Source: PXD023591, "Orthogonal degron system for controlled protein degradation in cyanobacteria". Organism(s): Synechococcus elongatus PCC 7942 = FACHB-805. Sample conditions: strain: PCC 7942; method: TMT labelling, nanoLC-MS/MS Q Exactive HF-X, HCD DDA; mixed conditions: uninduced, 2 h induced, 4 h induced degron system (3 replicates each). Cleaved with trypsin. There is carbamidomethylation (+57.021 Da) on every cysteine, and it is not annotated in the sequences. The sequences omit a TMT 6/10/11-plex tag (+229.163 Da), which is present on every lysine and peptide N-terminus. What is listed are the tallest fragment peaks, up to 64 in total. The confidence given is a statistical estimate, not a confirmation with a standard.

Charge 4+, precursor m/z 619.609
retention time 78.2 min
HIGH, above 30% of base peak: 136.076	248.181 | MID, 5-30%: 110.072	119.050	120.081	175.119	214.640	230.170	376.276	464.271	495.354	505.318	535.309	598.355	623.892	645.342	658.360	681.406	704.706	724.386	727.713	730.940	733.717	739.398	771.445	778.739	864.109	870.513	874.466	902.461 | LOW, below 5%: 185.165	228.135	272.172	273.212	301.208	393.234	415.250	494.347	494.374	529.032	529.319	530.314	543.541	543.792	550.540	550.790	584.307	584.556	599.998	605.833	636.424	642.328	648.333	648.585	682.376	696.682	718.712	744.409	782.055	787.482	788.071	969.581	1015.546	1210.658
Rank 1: YAAFGYLVDGKDVLEK
Probability correct: 0.99
Alternative assignments: none close
Theoretical neutral mass: 2474.4029 Da; Intensity explained: 49%; Bonds covered: 11 of 15; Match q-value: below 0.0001
Annotated peaks:
120.081	imm. F
136.076	imm. Y
230.170	tag ion
376.276	y(1)
393.234	b(1)
464.271	b(2)
505.318	y(2)
530.314	int. DGK
535.309	b(3)
623.892	y(7)²⁺
645.342	int. DGKD
681.406	y(8)²⁺
682.376	b(4)
730.940	y(9)²⁺
739.398	b(5)
787.482	y(10)²⁺
874.466	a(6)
902.461	b(6)
1015.546	b(7)